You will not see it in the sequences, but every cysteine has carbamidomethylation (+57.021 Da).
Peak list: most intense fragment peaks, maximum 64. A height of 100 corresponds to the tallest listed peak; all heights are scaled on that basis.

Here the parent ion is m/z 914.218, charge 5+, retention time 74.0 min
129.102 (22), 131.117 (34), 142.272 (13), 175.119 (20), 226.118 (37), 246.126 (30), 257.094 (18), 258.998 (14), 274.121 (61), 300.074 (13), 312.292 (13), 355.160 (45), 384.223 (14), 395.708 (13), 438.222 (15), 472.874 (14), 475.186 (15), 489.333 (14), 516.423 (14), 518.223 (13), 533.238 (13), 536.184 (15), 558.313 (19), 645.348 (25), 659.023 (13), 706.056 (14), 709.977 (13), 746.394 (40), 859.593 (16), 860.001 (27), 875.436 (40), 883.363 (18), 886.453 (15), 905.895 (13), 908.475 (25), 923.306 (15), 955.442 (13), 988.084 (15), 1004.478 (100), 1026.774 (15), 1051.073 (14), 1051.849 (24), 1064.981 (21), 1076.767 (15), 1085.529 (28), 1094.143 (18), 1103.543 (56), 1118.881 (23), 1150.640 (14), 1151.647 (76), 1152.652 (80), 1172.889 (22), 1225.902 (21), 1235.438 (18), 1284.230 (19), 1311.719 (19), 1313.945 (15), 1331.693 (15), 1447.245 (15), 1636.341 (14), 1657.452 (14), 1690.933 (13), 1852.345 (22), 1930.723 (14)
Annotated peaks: 175.12 is y1, 558.31 is y4, 645.35 is y5, 746.39 is y6, 875.44 is y7, 438.22 is y7++, 1004.48 is y8, 1103.54 is y9, 1118.88 is y28+++, 274.12 is b2, 1085.53 is y9-H2O, 246.13 is a2, 355.16 is PQE internal, 518.22 is PQEY internal
Shortlist:
  ICPQEYTCCTTEMEDKLSQQSKLEFENLVEETSHFVR via the M+1 peak	0.85
  another sequence or form	0.15
Modified residues: only the fixed ones | Chemical formula: C193H301N51O69S4 | Cleavages seen: 9 of 36 | From protein: Glypican-6 (GPC6, Q9Y625) | Observed mass: 4566.054 Da (M+1 peak)

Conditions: Species: Homo sapiens. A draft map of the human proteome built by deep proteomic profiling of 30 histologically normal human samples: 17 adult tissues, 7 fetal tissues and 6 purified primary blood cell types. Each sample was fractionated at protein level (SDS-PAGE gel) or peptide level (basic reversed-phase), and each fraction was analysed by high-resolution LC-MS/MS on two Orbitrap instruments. The sample: clinical group: histologically normal; time: fetal; material: ovary; extract: basic reversed-phase peptide fractionation; method: basic reversed-phase fractionation, LTQ Orbitrap Elite; fraction: 23. Proteins were subjected to digestion with trypsin. Fragmentation mode: HCD.